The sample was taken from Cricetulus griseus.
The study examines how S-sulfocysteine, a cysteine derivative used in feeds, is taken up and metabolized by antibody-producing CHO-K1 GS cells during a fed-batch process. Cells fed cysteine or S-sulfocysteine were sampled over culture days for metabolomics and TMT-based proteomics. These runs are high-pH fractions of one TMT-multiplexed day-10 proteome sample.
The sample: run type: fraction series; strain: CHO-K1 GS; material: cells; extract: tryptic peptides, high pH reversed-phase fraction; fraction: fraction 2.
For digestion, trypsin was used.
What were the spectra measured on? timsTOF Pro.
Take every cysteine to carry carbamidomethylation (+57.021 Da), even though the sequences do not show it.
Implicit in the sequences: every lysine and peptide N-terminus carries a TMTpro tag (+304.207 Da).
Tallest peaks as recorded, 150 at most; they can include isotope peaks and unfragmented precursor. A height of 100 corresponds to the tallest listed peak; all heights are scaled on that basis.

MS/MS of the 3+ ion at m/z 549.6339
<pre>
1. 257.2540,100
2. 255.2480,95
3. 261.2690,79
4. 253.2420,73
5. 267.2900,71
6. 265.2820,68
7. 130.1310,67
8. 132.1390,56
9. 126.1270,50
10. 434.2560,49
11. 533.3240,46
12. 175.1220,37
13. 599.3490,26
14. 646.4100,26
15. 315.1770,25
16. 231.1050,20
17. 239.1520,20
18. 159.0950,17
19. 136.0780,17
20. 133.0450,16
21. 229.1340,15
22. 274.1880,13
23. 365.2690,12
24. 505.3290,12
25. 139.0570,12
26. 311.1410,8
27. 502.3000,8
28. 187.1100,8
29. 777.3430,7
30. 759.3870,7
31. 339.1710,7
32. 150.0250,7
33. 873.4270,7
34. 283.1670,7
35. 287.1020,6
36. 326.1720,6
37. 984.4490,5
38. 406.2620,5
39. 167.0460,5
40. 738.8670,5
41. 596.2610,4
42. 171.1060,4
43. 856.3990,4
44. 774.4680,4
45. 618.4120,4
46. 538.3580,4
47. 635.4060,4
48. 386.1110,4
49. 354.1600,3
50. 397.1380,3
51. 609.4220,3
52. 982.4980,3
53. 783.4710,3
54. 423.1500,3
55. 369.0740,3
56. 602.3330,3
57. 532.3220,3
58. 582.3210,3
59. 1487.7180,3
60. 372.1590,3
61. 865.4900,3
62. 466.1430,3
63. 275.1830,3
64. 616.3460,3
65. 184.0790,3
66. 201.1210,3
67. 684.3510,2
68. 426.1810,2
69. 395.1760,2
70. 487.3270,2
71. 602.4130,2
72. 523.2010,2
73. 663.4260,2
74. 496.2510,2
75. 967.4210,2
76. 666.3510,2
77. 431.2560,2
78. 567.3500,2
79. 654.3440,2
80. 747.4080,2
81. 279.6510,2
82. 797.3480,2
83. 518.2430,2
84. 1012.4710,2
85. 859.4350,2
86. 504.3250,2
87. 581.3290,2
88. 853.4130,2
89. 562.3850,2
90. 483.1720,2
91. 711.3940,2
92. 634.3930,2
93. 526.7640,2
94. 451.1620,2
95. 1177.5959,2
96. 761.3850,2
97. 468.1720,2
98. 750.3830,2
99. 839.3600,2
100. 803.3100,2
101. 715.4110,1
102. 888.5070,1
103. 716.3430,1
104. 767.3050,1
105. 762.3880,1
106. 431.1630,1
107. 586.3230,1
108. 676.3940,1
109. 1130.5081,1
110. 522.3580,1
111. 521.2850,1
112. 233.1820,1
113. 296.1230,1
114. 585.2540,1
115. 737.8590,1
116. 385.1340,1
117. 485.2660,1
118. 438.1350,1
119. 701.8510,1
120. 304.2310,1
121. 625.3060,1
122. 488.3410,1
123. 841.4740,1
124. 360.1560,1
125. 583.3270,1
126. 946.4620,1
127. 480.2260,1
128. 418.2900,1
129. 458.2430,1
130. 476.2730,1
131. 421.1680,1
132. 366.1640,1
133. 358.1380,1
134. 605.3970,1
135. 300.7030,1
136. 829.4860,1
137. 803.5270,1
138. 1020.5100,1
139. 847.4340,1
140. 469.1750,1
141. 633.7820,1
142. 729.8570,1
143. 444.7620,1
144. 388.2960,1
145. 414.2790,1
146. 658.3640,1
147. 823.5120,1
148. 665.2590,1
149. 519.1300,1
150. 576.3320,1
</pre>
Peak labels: 126.1270 tag reporter, 130.1310 tag reporter, 132.1390 tag reporter, 175.1220 y1, 274.1880 y2, 326.1720 internal-PID, 406.2620 a1, 434.2560 b1, 485.2660 y4-NH3, 502.3000 y4, 505.3290 a2, 533.3240 b2, 581.3290 y5-H2O, 582.3210 y5-NH3, 583.3270 y5-NH3 M+1, 599.3490 y5, 618.4120 a3, 646.4100 b3, 759.3870 y6, 774.4680 b4, 856.3990 y7-NH3, 873.4270 y7, 888.5070 b5, 984.4490 y8-NH3
Leading candidate: EVIQNCPIDVR
Reliability: near certain, 99%
Alternative assignments: n/a
PTMs: only the fixed ones
Molecular formula: C64[13C]7H120N18[15N]2O22S
Error: +1.0 ppm
Explained intensity: 33%
Bond coverage: 9 of 10
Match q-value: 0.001
Precursor neutral mass: 1645.880 Da
Peptide ends: one end was not made by the enzyme